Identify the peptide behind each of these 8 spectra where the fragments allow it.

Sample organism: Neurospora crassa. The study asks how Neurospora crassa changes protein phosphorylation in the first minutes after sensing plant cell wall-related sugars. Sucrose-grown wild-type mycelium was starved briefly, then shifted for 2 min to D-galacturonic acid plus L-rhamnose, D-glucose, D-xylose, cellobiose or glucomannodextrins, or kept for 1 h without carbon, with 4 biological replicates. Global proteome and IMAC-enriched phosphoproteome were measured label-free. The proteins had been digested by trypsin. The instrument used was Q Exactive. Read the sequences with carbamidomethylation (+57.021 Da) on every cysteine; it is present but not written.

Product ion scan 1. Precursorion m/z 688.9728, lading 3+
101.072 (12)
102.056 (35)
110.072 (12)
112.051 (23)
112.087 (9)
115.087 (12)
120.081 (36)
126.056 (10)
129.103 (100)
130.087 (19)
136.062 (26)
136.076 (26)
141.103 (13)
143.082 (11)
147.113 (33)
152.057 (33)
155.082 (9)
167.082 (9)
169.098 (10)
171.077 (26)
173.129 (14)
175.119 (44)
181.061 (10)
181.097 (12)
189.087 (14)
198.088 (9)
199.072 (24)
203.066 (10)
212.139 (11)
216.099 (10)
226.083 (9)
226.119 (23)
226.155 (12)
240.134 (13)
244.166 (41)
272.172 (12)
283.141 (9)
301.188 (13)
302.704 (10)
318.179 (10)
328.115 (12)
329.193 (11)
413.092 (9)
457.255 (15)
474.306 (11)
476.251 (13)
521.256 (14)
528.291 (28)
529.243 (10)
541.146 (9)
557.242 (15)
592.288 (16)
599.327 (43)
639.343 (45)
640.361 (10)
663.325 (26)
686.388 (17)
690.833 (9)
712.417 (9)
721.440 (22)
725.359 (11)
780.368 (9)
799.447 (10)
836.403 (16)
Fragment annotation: imm. Q at 101.072; a1 at 102.056; imm. R-17 at 112.087; imm. F at 120.081; y1-18 at 129.103; y1-17 at 130.087; imm. Y at 136.076; y1 at 147.113; a2 at 189.087; internal-SAG-18 at 198.088; b2-18 at 199.072; internal-SAG at 216.099; y3 at 318.179; b3-18 at 328.115; y5 at 476.251; y13-98^2+ at 690.833; b6-18 at 725.359
Leading candidate: ESELQRPYSQS[Phospho]GFSAGNK
Confidence: 0.30
Other candidates: ESELQRPYS[Phospho]QSGFSAGNK, 0.20
The doubt is over which residue is modified.

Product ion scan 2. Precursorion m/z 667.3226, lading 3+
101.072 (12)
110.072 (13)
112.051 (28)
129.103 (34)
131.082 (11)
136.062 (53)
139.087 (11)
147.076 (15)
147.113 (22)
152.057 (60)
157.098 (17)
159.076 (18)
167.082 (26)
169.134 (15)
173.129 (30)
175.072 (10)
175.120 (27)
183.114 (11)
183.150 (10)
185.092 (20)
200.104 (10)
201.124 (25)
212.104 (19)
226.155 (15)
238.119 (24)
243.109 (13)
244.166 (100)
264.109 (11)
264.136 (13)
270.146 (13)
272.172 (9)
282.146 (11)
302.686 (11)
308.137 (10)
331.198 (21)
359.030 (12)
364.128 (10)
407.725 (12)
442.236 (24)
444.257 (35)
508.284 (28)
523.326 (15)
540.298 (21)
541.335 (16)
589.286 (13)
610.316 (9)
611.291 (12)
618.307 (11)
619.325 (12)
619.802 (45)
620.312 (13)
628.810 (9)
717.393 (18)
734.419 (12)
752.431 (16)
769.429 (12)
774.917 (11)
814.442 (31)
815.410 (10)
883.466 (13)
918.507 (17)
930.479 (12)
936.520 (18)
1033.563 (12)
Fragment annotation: imm. Q at 101.072; y1-18 at 129.103; y1 at 147.113; y3-18^2+ at 157.098; a2 at 173.129; b2-18 at 183.114; internal-GAA at 200.104; b2 at 201.124; y2-18 at 226.155; internal-ANG at 243.109; y2 at 244.166; internal-PPS-18 at 264.136; b3-18 at 270.146; internal-PPS at 282.146; y3 at 331.198; y10-18^2+ at 508.284; y5-18 at 523.326; y5 at 541.335; y7-18 at 734.419; y7 at 752.431; y9-18 at 918.507; y9 at 936.520; y10 at 1033.563
Leading candidate: LSSANGAAQS[Phospho]PPSPNPISPK
Confidence: 0.85
Calculated monoisotopic mass: 1998.9412 Da; Protein match: Cell wall biogenesis protein Mhp1 (NCU04329, Q1K712)

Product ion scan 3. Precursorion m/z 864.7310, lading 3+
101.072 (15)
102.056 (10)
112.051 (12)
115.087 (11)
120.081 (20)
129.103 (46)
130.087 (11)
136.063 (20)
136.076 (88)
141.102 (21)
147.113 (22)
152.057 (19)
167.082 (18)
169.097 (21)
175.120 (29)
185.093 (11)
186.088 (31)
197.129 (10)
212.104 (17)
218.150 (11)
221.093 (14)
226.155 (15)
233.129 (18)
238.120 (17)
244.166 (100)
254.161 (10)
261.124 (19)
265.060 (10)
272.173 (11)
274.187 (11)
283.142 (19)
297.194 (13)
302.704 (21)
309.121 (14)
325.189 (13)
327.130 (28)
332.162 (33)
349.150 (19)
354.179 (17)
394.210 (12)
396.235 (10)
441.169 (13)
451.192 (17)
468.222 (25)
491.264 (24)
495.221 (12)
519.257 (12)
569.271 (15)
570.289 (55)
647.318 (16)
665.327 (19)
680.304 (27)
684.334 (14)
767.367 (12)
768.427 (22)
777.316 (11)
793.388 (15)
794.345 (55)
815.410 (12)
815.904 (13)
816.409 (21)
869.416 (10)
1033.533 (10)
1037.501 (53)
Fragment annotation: imm. Q at 101.072; y1-18 at 129.103; y1-17 at 130.087; imm. Y at 136.076; y1 at 147.113; internal-PGG at 212.104; y2-18 at 226.155; y2 at 244.166; internal-PAN at 283.142; internal-PGGI at 325.189; internal-PND at 327.130; internal-PYA at 332.162; internal-YGQ at 349.150; internal-PANA at 354.179; internal-PANAN at 468.222; b6-98 at 495.221; y10^2+ at 519.257; y5 at 570.289; b8-98 at 665.327; internal-PYAYGQ at 680.304; y6 at 684.334; y8 at 869.416; y10 at 1037.501
Leading candidate: SSPS[Phospho]PGGIPYAYGQLPANANPNDPK
Confidence: 0.40
Other candidates: SS[Phospho]PSPGGIPYAYGQLPANANPNDPK, 0.30; S[Phospho]SPSPGGIPYAYGQLPANANPNDPK, 0.15
The doubt is over which residue is modified.
Protein match: R3H domain-containing protein (NCU01019, Q1K8D1)

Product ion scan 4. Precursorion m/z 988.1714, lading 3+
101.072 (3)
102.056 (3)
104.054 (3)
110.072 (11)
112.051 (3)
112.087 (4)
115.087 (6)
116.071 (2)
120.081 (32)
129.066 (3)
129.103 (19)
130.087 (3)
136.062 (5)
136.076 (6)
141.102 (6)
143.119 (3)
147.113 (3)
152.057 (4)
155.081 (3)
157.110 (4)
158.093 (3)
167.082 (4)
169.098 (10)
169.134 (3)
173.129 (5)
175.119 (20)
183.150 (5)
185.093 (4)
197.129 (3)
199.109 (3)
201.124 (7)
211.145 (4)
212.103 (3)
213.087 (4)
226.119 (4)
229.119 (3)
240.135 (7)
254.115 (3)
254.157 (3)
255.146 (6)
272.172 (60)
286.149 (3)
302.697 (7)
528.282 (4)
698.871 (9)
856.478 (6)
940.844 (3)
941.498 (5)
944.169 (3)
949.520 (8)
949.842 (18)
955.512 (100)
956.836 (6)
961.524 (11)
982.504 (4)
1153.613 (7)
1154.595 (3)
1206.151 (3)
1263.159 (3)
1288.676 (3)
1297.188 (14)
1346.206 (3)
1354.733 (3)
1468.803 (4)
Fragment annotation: imm. Q at 101.072; imm. E at 102.056; imm. R-17 at 112.087; internal-GA at 129.066; y1-18 at 157.110; y1-17 at 158.093; internal-PV-28 at 169.134; internal-SL-28 at 173.129; y1 at 175.119; internal-PV at 197.129; internal-SL at 201.124; y2-17 at 255.146; y2 at 272.172; b2 at 286.149; b4 at 528.282; y14-98^2+ at 698.871; b15^2+ at 856.478; y19-98^2+ at 941.498; p-98^3+ at 955.512; p-17^3+ at 982.504; y12-98 at 1153.613; b25-98^2+ at 1297.188; y26-98^2+ at 1354.733; b13 at 1468.803
Leading candidate: REIETLIQSLVGESRPVSVSTGANS[Phospho]PR
Confidence: 0.85
Calculated monoisotopic mass: 2961.4921 Da; Protein match: Cytoplasmic dynein 1 intermediate chain 2 (ro-6, Q7S2K7)

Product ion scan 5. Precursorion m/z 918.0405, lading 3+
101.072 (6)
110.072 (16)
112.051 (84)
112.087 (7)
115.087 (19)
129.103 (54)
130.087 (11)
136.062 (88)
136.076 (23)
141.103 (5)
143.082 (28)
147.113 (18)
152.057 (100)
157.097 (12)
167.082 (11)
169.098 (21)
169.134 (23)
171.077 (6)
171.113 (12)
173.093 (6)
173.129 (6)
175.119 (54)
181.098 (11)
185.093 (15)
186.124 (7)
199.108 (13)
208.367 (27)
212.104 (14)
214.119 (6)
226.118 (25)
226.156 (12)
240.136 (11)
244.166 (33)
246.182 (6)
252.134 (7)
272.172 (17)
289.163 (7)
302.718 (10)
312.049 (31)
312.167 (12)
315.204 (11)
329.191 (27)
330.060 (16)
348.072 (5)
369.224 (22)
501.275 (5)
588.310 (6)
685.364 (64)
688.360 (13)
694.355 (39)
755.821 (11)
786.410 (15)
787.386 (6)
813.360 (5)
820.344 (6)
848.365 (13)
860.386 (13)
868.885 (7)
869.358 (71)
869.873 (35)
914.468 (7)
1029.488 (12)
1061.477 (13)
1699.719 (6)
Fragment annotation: imm. H at 110.072; imm. R-17 at 112.087; a2 at 115.087; b2 at 143.082; y1 at 175.119; a3 at 186.124; b3 at 214.119; internal-AAP at 240.136; y3-17 at 312.167; y3 at 329.191; y5 at 501.275; y6 at 588.310; y7 at 685.364; y8 at 786.410; y10 at 914.468; y11 at 1029.488; b11-98 at 1061.477
Leading candidate: AAAPSWGHEAT[Phospho]PNADS[Phospho]DGATPSATPGR
Confidence: 0.55
Other candidates: AAAPS[Phospho]WGHEATPNADS[Phospho]DGATPSATPGR, 0.30
The doubt is over which residue is modified.
Protein match: SANT domain-containing protein (NCU10346, V5IN25)

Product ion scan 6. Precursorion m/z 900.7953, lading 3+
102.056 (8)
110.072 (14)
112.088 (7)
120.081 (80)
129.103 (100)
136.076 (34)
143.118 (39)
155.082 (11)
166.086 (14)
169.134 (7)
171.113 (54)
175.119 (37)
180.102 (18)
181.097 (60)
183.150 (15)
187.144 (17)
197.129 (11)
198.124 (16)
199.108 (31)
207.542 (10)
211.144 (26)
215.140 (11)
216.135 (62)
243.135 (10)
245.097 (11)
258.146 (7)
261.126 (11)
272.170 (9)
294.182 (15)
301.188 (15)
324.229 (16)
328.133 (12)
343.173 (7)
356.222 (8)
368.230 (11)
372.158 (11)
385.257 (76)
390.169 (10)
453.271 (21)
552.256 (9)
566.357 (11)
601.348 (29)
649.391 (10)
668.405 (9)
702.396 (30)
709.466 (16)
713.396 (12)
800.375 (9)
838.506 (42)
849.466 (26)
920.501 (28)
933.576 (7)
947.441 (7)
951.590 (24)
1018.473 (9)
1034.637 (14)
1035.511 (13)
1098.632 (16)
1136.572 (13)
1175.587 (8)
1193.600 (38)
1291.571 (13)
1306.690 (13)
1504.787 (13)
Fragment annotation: imm. E at 102.056; imm. R-17 at 112.088; imm. F at 120.081; a2 at 143.118; b2 at 171.113; y1 at 175.119; internal-PT-18 at 181.097; internal-PL-28 at 183.150; internal-TL-28 at 187.144; internal-TL-18 at 197.129; internal-SK-18 at 198.124; internal-PT at 199.108; internal-PL at 211.144; internal-TL at 215.140; internal-SK at 216.135; internal-LE at 243.135; internal-M[Oxidation]P at 245.097; b3 at 258.146; internal-LM[Oxidation] at 261.126; internal-PLL at 324.229; internal-LLE at 356.222; b4-18 at 368.230; internal-ELM[Oxidation]-18 at 372.158; y3 at 385.257; internal-ELM[Oxidation] at 390.169; internal-PLLE at 453.271; y4 at 552.256; internal-PLLEL at 566.357; y5-98 at 601.348; y6-98 at 702.396; b7 at 709.466; internal-PLLELM[Oxidation] at 713.396; y6 at 800.375; b8 at 838.506; y7-98 at 849.466; y8-98 at 920.501; b9-18 at 933.576; y7 at 947.441; b9 at 951.590; y8 at 1018.473; b10 at 1098.632; y10-98 at 1136.572; y11-98 at 1193.600; y11 at 1291.571; y12-98 at 1306.690; y14-98 at 1504.787
Leading candidate: GLSKPLLELM[Oxidation]PTLGTDAFTFS[Phospho]PIR
Confidence: 0.99
Calculated monoisotopic mass: 2699.3645 Da; Protein match: Thiamine thiazole synthase (NCU06110, Q1K6I4)

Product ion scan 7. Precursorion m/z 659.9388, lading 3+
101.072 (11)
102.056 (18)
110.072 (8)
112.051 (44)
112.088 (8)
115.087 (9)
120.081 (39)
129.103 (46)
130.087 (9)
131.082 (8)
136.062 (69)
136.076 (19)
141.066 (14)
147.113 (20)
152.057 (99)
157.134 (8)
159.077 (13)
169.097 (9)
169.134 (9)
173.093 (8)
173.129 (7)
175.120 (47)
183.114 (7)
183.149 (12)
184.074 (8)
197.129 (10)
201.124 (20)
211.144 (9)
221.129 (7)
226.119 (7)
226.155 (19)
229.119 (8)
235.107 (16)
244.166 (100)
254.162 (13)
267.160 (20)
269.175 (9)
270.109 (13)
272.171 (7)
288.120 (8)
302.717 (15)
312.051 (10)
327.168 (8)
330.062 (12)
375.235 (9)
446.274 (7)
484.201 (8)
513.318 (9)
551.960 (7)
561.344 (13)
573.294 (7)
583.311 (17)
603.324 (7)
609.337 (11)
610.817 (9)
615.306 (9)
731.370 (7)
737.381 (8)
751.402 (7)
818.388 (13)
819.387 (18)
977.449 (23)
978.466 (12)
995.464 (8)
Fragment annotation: imm. E at 102.056; imm. R-17 at 112.088; imm. F at 120.081; imm. Y at 136.076; y1 at 175.120; a2 at 235.107; y3 at 375.235; y4 at 446.274; y5 at 609.337; y12-17^2+ at 610.817; y7 at 751.402
Leading candidate: DFS[Phospho]S[Phospho]GSGEKTAAAYAISR
Confidence: 0.30
Other candidates: DFS[Phospho]SGS[Phospho]GEKTAAAYAISR, 0.15; DFSS[Phospho]GS[Phospho]GEKTAAAYAISR, 0.15; DFSS[Phospho]GSGEKT[Phospho]AAAYAISR, 0.10
The doubt is over which residue is modified.

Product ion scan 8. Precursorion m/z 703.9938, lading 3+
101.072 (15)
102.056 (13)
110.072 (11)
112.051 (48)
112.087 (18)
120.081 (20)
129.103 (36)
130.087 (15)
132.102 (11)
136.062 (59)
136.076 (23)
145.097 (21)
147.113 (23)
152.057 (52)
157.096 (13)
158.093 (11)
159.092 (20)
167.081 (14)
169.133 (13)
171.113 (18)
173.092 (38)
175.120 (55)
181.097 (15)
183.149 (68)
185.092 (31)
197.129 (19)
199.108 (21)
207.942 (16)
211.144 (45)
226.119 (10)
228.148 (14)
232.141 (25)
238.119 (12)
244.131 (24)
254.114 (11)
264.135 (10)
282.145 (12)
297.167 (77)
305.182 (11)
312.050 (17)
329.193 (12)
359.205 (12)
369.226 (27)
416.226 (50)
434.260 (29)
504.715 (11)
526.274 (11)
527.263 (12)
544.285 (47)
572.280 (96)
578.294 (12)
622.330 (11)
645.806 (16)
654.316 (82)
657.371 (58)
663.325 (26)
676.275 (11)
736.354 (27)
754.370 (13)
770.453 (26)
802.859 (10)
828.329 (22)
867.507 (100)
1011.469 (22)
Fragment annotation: imm. Q at 101.072; imm. R-17 at 112.087; y1-17 at 158.093; a2 at 169.133; y1 at 175.120; b2 at 197.129; y5-17^2+ at 264.135; y6^2+ at 329.193; y3 at 359.205; y4 at 416.226; y8^2+ at 434.260; y5-18 at 526.274; y5-17 at 527.263; y5 at 544.285; b7-98 at 578.294; y6 at 657.371; b7 at 676.275; y7 at 770.453; y8 at 867.507
Leading candidate: VPS[Phospho]PSGAST[Phospho]PTTPLLQGPSR
Confidence: 0.30
Other candidates: VPS[Phospho]PSGAS[Phospho]TPTTPLLQGPSR, 0.10; VPSPS[Phospho]GAST[Phospho]PTTPLLQGPSR, 0.10; VPS[Phospho]PSGASTPTT[Phospho]PLLQGPSR, 0.05
The doubt is over which residue is modified.